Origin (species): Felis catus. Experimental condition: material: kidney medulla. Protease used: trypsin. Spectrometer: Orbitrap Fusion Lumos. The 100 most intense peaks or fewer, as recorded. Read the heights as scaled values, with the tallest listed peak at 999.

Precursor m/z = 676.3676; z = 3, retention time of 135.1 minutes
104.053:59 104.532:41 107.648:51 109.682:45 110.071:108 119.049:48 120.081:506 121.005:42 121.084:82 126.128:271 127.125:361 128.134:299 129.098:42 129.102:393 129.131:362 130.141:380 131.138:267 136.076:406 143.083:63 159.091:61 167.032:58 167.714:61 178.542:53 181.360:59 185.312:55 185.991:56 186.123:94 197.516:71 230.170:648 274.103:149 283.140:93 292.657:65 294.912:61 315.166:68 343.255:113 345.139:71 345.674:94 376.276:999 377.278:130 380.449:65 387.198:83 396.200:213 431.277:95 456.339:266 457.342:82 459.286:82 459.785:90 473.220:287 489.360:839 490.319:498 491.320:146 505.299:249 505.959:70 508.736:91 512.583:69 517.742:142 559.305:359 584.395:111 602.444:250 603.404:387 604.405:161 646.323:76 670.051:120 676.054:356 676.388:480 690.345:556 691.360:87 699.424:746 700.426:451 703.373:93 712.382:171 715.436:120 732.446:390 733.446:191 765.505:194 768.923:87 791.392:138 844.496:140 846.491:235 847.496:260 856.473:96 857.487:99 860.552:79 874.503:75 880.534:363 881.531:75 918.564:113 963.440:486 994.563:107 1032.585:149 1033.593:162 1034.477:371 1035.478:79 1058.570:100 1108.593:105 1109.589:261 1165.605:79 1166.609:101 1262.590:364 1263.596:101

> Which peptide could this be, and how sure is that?
(tmt)-GGNTMTGDAIDYLIK(tmt)
Certainty: confident

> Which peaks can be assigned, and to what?
y1 = 376.276, y2 = 489.360, intact tag = 230.170, b5 = 690.345, b8 = 963.440, Y immonium = 136.076, tag reporter = 130.141, b9 = 1034.477, b11 = 1262.590, y5 = 880.534, tag reporter = 129.131, tag reporter = 127.125, b4 = 559.305, tag reporter = 128.134, tag reporter = 126.128, tag reporter = 131.138, y3 = 602.444, y4 = 765.505, internal TGD = 274.103, b6 = 791.392, y1 13C = 377.278, b11 13C = 1263.596, b9 13C = 1035.478, y5 13C = 881.531, internal TGDA = 345.139, M immonium = 104.053